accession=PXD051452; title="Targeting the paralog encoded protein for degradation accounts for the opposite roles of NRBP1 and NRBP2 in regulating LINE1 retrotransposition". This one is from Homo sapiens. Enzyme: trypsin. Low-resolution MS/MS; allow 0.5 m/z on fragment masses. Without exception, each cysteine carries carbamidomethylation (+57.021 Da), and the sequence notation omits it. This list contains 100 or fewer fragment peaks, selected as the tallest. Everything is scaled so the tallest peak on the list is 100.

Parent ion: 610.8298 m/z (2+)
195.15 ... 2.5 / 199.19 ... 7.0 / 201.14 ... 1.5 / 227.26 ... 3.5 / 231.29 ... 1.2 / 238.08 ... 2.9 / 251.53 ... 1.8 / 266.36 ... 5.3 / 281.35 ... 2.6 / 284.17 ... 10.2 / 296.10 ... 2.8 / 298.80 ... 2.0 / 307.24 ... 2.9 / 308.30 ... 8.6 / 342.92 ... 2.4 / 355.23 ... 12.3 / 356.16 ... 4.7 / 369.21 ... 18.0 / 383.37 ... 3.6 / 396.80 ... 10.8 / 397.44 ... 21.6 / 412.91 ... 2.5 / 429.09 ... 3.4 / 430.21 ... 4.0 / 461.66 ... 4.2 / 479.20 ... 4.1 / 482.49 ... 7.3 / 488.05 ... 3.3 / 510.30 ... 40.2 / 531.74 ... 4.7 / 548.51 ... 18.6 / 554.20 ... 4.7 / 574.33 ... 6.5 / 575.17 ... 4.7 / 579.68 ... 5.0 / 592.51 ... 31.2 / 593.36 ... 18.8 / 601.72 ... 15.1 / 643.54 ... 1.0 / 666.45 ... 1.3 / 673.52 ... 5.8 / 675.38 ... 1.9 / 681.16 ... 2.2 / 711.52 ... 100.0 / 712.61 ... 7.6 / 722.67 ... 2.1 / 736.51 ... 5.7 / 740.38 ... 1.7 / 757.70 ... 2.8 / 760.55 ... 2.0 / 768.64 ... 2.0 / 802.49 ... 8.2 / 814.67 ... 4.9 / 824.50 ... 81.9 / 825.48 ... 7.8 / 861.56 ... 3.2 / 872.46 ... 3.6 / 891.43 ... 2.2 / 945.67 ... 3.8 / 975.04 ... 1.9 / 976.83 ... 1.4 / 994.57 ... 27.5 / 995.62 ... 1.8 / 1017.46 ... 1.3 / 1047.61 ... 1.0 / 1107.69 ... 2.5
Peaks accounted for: y6 = 548.51; y7 +Y = 711.52; y10 +EPG = 994.57; y11 +L = 1107.69; b2 +IL = 227.26; b5 +EPG = 510.30; b6 +Y = 673.52; a5 = 482.49; prec-18^2 = 601.72; y7 13C = 712.61; y10 13C = 995.62
Interpretation: ILEPGYLGSSGK
Estimated confidence: confident
PTMs: none; Molecular formula: C55H89N13O18; Explained intensity: 39%; Cleavages seen: 4 of 11; Protein match: Myomegalin (PDE4DIP, Q5VU43); Organism: Homo sapiens; Order not fixed by the main ion series: E3-G5, L7-K12